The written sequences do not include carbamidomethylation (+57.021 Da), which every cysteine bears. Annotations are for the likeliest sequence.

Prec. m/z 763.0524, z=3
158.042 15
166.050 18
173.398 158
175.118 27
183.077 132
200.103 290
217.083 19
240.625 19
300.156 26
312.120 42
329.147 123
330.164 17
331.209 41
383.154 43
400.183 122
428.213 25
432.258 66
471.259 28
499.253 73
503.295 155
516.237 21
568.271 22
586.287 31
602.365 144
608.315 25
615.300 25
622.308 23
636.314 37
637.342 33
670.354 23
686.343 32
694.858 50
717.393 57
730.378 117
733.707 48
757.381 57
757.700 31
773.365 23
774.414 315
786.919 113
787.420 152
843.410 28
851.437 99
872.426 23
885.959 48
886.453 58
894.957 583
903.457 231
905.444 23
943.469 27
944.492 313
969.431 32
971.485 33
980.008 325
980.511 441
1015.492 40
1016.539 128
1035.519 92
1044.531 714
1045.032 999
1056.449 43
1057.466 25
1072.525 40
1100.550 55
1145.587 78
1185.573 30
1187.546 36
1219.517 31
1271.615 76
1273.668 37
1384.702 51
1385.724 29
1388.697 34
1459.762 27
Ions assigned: y20^2+ iso1 = 1045.032, y20^2+ = 1044.531, y17^2+ = 894.957, y19^2+ iso1 = 980.511, y19^2+ = 980.008, y8 = 774.414, y18^2+ = 944.492, b2 = 200.103, y9 = 903.457, y5 = 503.295, y15^2+ iso1 = 787.420, y6 = 602.365, b2-17 = 183.077, y10 = 1016.539, b3 = 329.147, b4 = 400.183, y14^2+ = 730.378, y15^2+ = 786.919, y16^2+ = 851.437, y20-18^2+ = 1035.519, y11 = 1145.587, b12 = 1271.615, b5 = 499.253, y4 = 432.258, y17-17^2+ = 886.453, y7 = 717.393, b14^2+ = 757.381, b13 = 1384.702, y13^2+ = 694.858, y17-18^2+ = 885.959, b4-17 = 383.154, b3-17 = 312.120, y3 = 331.209, y12 = 1273.668, b12^2+ = 636.314, y13 = 1388.697, y19-17^2+ = 971.485, y12^2+ = 637.342, y13-17^2+ = 686.343, b6 = 586.287, b16^2+ = 843.410, a5 = 471.259, y14 = 1459.762, y1 = 175.118, int(EAV) = 300.156, int(QEAV) = 428.213, b6-18 = 568.271, int(SQ[+0.9840]) = 217.083
Top candidate: AQEAVSQ[+0.9840]LADKQ[+0.9840]LEGDVATGVR (98%)
PTMs: deamidation on Q7 and deamidation on Q12; Monoisotopic mass: 2286.1339 Da; Bonds covered: 19 of 21; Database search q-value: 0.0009; Protein: Chaperonin GroEL (groL2, A0A0D8FWT3); Position in protein: 420-441; Protein's organism: Ferrimicrobium acidiphilum; Neutral mass: 2286.135 Da; Residues the ladder does not order: A1-Q2, G20-V21

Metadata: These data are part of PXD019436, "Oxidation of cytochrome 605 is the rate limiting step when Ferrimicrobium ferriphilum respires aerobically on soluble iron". Sampled organism(s): Ferrimicrobium acidiphilum DSM 19497. Sample conditions: run type: fraction series; strain: DSM 19497; material: cells; fraction: basic reverse phase fraction 04. Proteolytic enzyme: trypsin. The spectra come from Orbitrap Fusion, and fragmentation was by HCD.